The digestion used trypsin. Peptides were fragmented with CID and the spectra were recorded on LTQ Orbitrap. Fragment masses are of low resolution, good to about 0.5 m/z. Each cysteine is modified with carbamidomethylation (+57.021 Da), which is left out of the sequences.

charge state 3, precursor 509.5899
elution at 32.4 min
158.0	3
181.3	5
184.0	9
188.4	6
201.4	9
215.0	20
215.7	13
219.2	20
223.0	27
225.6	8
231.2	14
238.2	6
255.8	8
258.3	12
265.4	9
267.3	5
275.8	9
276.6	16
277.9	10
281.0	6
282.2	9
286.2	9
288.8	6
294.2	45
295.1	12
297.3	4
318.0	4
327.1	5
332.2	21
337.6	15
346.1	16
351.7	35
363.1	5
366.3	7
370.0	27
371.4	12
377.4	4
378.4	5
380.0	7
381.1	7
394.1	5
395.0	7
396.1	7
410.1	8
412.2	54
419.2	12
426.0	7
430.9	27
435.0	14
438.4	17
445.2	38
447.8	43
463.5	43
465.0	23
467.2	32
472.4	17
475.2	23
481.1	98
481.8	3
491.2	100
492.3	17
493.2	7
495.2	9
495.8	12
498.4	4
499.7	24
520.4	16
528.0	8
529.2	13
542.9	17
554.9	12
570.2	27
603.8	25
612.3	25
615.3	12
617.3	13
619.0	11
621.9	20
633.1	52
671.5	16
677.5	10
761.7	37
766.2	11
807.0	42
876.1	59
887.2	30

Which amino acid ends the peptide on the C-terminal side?
Arginine [R].

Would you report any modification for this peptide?
No, there is none to report.

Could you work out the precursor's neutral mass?
Taking the proton mass 1.00728 off the m/z and then multiplying by 3 gives 1525.748 Da.

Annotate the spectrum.
- 158.0: y1-17
- 258.3: b2-18
- 419.2: y3
- 447.8: b7^2
- 520.4: y4 or b4
- 554.9: b9^2
- 612.3: b10^2
- 615.3: y5-18
- 633.1: y5
- 766.2: b6

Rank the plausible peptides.
FKEDVFQLTDER
Conf.: 95%

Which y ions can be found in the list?
y3 and y5.

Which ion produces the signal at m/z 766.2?
m/z 766.2: b6, the first 6 residues (FKEDVF), charge 1+.

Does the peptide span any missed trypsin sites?
The missed-cleavage count is 1, with no cut after K2.

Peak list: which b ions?
b6, b7, b9 and b10.